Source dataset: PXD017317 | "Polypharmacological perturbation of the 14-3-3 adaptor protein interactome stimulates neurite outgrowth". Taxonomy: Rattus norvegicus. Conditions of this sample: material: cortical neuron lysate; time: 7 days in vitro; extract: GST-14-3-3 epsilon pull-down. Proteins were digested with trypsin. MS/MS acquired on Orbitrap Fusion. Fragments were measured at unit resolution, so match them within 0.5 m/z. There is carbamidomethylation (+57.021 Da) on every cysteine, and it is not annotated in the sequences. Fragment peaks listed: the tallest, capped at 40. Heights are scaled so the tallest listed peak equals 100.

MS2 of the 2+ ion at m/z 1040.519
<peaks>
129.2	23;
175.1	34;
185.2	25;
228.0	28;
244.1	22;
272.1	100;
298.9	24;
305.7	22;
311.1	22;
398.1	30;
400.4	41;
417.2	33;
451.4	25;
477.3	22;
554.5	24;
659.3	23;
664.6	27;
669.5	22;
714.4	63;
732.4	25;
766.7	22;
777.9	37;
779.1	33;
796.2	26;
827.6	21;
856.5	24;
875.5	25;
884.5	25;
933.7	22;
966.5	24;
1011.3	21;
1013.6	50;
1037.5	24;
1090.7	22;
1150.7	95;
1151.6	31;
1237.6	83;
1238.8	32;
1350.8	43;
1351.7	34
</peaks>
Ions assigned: y1+ = 175.1, y2+ = 272.1, b5+ = 659.3, y6+ = 714.4, y13-H2O++ = 766.7, y7+ = 827.6, y8+ = 1013.6, y9+ = 1150.7, y9+ M+1 = 1151.6, y10+ = 1237.6, y10+ M+1 = 1238.8, y11+ = 1350.8, y11+ M+1 = 1351.7
Top candidate: LECQQALSHWLSNQIPR
Reliability: high, 99%
Intensity explained: 47% | Protein match: Rho GTPase activating protein 23 (Arhgap23, F1M2D4) | Organism: Rattus norvegicus | Order not fixed by the main ion series: L1-Q5, S12-I15